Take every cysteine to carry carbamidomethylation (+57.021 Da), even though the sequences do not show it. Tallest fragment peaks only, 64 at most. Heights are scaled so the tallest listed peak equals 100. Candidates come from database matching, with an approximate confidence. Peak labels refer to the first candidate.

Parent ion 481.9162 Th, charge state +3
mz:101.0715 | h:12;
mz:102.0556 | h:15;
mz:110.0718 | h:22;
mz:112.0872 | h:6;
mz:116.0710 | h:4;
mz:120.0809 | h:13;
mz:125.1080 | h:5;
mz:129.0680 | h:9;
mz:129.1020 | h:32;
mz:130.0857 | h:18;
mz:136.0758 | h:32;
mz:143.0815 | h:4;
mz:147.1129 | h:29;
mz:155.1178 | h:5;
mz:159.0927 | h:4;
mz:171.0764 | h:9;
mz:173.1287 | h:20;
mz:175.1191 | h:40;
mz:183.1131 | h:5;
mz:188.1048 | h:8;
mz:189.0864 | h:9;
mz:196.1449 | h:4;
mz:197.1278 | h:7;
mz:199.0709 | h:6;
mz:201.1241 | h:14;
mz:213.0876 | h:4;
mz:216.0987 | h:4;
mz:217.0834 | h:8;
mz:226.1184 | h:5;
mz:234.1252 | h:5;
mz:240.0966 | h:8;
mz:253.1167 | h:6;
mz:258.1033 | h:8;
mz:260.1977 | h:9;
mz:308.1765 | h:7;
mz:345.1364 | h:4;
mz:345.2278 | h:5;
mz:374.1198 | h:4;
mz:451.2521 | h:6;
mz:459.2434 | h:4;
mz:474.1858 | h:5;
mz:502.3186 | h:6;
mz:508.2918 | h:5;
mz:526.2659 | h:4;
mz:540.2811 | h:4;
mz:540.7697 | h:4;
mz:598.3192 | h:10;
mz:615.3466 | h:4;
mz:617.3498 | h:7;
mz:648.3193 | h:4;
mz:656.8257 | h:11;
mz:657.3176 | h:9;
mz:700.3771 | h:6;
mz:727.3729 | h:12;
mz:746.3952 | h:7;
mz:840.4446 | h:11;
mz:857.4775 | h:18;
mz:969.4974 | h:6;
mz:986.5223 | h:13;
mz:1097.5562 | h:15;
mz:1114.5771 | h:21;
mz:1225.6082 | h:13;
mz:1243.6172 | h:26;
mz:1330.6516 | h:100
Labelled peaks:
175.12  y1 +R
615.35  y4 +FHR
308.18  y4^2+
857.48  y6 +LE
986.52  y7 +E
1114.58  y8 +Q
1243.62  y9 +E
1330.65  y10 +S
201.12  b2 +LS
451.25  y3-17
598.32  y4-17
727.37  y5-17
840.44  y6-17
969.50  y7-17
1097.56  y8-17
1225.61  y9-18
656.83  y10-18^2+
657.32  y10-17^2+
183.11  b2-18
173.13  a2
189.09  internal SE-28
199.07  internal SE-18
217.08  internal SE
474.19  internal SEQE
101.07  immonium Q
102.06  immonium E
110.07  immonium H
112.09  immonium R-17
120.08  immonium F
Sequences that fit:
1) LSEQELEFHRR (very strong, 99%)
Modifications: none
Elemental formula: C62H98N20O20
Monoisotopic mass: 1442.7266 Da
Mass error: +0.1 ppm
Share of listed intensity explained: 62%
Backbone bonds with an ion: 7 of 10
Residues the ladder does not order: L6-E7, F8-R10

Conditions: Sample from Rattus norvegicus. Sample conditions: material: primary hippocampal neurons, immunoprecipitate; time: 10 days in vitro. Digestion protease: trypsin. Acquisition was done on Q Exactive HF-X. These are deconvoluted peaks, so an ion of higher charge, the precursor included, can appear at its 1+ m/z.